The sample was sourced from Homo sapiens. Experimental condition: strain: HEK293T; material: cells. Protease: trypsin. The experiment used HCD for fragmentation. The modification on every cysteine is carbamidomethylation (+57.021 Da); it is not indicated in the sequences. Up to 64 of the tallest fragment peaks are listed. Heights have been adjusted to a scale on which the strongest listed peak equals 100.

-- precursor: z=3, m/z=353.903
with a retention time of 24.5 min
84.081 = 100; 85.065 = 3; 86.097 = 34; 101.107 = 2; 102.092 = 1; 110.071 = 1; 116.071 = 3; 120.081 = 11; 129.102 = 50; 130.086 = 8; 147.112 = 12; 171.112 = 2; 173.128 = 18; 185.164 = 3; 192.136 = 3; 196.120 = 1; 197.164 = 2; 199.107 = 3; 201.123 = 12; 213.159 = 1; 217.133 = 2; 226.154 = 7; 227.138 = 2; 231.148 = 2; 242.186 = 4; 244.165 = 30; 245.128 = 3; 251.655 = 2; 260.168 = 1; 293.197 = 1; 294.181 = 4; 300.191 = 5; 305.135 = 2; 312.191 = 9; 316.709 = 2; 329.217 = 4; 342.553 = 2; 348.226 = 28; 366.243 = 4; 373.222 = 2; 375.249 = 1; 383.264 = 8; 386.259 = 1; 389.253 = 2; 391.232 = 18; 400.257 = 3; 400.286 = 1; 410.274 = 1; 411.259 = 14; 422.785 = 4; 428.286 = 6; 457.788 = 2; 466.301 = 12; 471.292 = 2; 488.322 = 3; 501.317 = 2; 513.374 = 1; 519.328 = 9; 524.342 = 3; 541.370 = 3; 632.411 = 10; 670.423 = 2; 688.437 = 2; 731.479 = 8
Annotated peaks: 84.08 imm. K-NH3 | 129.10 y1-H2O | 86.10 imm. L/I | 244.17 y2 | 348.23 precursor-NH3³⁺ | 173.13 SL-CO internal | 391.23 y3 | 411.26 b4-NH3 | 147.11 y1 | 466.30 y8²⁺ | 201.12 SL internal | 120.08 imm. F | 632.41 y5 | 312.19 b3-NH3 | 519.33 y4 | 731.48 y6 | 130.09 y1-NH3 | 226.15 y2-H2O | 428.29 b4 | 300.19 SLV internal | 366.24 y6²⁺ | 329.22 b3 | 422.79 y7²⁺ | 242.19 LK internal | 488.32 VLKF internal | 185.16 LV-CO internal | 199.11 b2-NH3 | 245.13 FP internal | 524.34 b5-NH3 | 400.26 b7-NH3²⁺ | 541.37 b5 | 101.11 a1 | 251.66 y4-NH3²⁺ | 373.22 y3-H2O | 389.25 LKF internal | 217.13 FP-CO internal | 501.32 y4-H2O | 316.71 y5²⁺ | 227.14 y2-NH3 | 457.79 y8-NH3²⁺ | 213.16 LV internal | 260.17 y4²⁺ | 513.37 a5 | 410.27 b4-H2O | 196.12 y3²⁺
Top hit: KSLVLKFPK
Reliability: 99%
PTMs: none; Chemical formula: C52H90N12O11; Monoisotopic mass: 1058.6852 Da; Matched intensity: 91%; Cleavages seen: 8 of 8; Residues the ladder does not order: none